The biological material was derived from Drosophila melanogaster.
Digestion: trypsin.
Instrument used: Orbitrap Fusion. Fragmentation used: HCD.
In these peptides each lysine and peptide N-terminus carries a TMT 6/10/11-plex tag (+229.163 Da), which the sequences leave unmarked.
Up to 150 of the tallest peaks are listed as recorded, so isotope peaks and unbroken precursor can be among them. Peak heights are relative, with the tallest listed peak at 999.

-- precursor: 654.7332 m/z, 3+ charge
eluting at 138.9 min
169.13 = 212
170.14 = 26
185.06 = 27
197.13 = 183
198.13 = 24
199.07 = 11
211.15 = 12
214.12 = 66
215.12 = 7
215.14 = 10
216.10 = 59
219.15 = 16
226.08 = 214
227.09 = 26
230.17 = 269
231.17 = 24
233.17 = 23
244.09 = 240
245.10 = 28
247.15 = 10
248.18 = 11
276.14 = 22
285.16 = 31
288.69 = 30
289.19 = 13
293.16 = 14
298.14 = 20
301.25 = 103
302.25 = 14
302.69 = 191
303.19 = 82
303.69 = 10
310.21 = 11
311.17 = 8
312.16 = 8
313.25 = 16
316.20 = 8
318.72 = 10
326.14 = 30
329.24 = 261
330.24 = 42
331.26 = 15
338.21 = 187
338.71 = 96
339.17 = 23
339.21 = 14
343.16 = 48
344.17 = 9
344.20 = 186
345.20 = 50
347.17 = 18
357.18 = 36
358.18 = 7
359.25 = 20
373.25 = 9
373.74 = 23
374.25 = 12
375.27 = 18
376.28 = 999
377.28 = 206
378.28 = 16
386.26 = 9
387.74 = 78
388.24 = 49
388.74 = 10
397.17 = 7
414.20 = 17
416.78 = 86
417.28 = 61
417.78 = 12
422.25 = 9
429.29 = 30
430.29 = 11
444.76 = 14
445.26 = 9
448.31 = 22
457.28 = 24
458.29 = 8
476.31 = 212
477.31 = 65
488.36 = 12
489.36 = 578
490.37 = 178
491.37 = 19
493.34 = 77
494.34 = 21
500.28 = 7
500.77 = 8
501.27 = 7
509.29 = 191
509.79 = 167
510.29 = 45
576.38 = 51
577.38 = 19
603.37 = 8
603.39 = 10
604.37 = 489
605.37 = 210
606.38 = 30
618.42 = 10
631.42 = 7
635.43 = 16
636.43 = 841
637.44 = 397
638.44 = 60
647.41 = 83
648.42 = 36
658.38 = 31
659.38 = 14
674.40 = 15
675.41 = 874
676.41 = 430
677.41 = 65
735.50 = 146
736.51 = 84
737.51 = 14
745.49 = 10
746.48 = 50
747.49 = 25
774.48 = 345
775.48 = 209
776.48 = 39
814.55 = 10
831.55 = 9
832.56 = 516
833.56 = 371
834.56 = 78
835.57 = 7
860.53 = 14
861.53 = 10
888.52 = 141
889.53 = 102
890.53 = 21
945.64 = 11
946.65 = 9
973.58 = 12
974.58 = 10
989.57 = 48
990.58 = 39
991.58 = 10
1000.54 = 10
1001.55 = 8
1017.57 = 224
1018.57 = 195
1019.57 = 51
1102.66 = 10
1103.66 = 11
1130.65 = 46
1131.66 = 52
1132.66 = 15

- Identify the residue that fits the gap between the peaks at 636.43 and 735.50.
  With a residue mass of 99.07, valine (V) matches the gap of 99.07.

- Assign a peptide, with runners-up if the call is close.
  VFQAVNELPVFLK
Conf.: 99%

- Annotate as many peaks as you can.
  - int(PV-CO), 169.13
- int(PV-CO) isotope, 170.14
- int(PV), 197.13
- int(PV) isotope, 198.13
- int(LP), 211.15
- int(VN), 214.12
- int(VN) isotope, 215.12
- int(NE-CO), 216.10
- int(VF-CO), 219.15
- int(NE-H2O), 226.08
- int(NE-H2O) isotope, 227.09
- tag ion, 230.17
- tag ion isotope, 231.17
- int(NE), 244.09
- int(NE) isotope, 245.10
- int(VF), 247.15
- int(FQ), 276.14
- int(AVN), 285.16
- a1, 301.25
- a1 isotope, 302.25
- int(LPV), 310.21
- y3++, 318.72
- b1, 329.24
- b1 isotope, 330.24
- int(NEL-H2O), 339.17
- int(VNE), 343.16
- int(VNE) isotope, 344.17
- int(PVF), 344.20
- int(PVF) isotope, 345.20
- int(FQA), 347.17
- int(NEL), 357.18
- int(NEL) isotope, 358.18
- y1-NH3, 359.25
- y1, 376.28
- y1 isotope, 377.28
- y1 2nd isotope, 378.28
- int(AVNE), 414.20
- y5++, 416.78
- y5++ isotope, 417.28
- y5++ 2nd isotope, 417.78
- a2, 448.31
- int(LPVF), 457.28
- int(LPVF) isotope, 458.29
- b2, 476.31
- b2 isotope, 477.31
- y2, 489.36
- y2 isotope, 490.37
- y2 2nd isotope, 491.37
- a3, 576.38
- a3 isotope, 577.38
- b3, 604.37
- b3 isotope, 605.37
- b3 2nd isotope, 606.38
- y3-H2O, 618.42
- y3, 636.43
- y3 isotope, 637.44
- y3 2nd isotope, 638.44
- a4, 647.41
- a4 isotope, 648.42
- b4-NH3, 658.38
- b4-NH3 isotope, 659.38
- b4, 675.41
- b4 isotope, 676.41
- b4 2nd isotope, 677.41
- y4, 735.50
- y4 isotope, 736.51
- y4 2nd isotope, 737.51
- a5, 746.48
- a5 isotope, 747.49
- b5, 774.48
- b5 isotope, 775.48
- b5 2nd isotope, 776.48
- y5, 832.56
- y5 isotope, 833.56
- y5 2nd isotope, 834.56
- y5 3rd isotope, 835.57
- a6, 860.53
- a6 isotope, 861.53
- b6, 888.52
- b6 isotope, 889.53
- b6 2nd isotope, 890.53
- y6, 945.64
- y6 isotope, 946.65
- a7, 989.57
- a7 isotope, 990.58
- a7 2nd isotope, 991.58
- b7-NH3, 1000.54
- b7-NH3 isotope, 1001.55
- b7, 1017.57
- b7 isotope, 1018.57
- b7 2nd isotope, 1019.57
- a8, 1102.66
- a8 isotope, 1103.66
- b8, 1130.65
- b8 isotope, 1131.66
- b8 2nd isotope, 1132.66

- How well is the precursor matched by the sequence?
  The calculated m/z comes out at 654.7325, for an error of +1.1 ppm.

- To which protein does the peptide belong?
  Cytochrome c oxidase subunit 7A-like 2, isoform A (COX7AL2, Q6IHY5), residues 13 to 25.

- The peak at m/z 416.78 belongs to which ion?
  m/z 416.78 is labelled y5++, which refers to the last 5 residues (PVFLK), charge 2+.